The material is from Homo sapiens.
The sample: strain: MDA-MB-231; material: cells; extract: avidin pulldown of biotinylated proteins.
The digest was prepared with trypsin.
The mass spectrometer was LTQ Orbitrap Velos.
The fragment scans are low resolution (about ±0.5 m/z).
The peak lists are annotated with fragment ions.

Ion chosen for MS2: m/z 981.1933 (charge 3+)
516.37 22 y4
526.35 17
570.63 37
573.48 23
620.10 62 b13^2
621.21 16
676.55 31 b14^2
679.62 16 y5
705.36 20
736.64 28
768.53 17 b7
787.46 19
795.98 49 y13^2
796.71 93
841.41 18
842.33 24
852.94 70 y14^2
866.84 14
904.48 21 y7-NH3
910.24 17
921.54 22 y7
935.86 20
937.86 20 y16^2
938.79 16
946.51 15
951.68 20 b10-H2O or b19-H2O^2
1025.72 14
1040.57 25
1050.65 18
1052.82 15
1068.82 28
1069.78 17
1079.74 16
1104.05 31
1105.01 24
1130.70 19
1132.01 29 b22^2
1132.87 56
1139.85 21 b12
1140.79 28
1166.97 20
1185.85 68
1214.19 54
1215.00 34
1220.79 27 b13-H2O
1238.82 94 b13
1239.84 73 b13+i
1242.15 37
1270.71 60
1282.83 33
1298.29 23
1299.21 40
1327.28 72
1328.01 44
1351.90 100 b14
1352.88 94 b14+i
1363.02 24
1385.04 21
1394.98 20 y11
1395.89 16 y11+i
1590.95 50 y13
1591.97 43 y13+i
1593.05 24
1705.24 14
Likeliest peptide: QILGQLDGGSVAVLPVID[+57.0215]STNQYLLDR [0.30]; or QILGQLDGGSVAVLPVIDSTNQYLLD[+57.0215]R [0.05]; or other [0.65]
Positional isomers that this scan does not fully resolve.